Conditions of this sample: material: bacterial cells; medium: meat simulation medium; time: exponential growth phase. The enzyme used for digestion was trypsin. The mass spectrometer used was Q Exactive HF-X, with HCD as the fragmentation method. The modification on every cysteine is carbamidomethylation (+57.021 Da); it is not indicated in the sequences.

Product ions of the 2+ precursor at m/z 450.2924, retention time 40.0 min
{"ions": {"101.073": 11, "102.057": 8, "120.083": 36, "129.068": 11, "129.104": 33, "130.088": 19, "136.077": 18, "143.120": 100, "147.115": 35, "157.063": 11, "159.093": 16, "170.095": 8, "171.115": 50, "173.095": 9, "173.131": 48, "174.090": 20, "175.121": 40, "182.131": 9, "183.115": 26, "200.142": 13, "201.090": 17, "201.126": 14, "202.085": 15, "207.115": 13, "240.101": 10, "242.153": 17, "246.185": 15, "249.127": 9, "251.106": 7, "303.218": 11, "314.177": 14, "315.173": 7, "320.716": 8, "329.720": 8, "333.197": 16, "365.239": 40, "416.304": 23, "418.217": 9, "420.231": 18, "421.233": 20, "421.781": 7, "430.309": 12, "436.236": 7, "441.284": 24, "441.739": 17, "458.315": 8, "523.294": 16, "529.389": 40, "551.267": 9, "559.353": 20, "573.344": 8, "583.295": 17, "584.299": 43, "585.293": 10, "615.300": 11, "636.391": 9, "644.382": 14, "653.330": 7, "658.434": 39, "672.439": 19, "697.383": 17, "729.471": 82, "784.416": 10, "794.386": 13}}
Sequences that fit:
1. GLAELIKR, high, 99%
Modifications: none
Elemental formula: C40H74N12O11
Intensity explained: 40%
Bonds covered: 7 of 7
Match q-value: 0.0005
Source protein: Orotate phosphoribosyltransferase (pyrE, A0AAW8R7P4)
Species: Carnobacterium divergens
Observed mass: 898.570 Da
Residues whose order the peaks leave open: none
Ion assignments:
y(1)	175.121
y(2)	303.218
y(3)	416.304
y(4)	529.389
y(5)	658.434
y(5)^2	329.720
y(6)	729.471
y(6)^2	365.239
y(7)^2	421.781
b(2)	171.115
b(3)	242.153
y(5)-H2O^2	320.716
a(2)	143.120
prec-H2O^2	441.284
internal-LAE	314.177
immonium E	102.057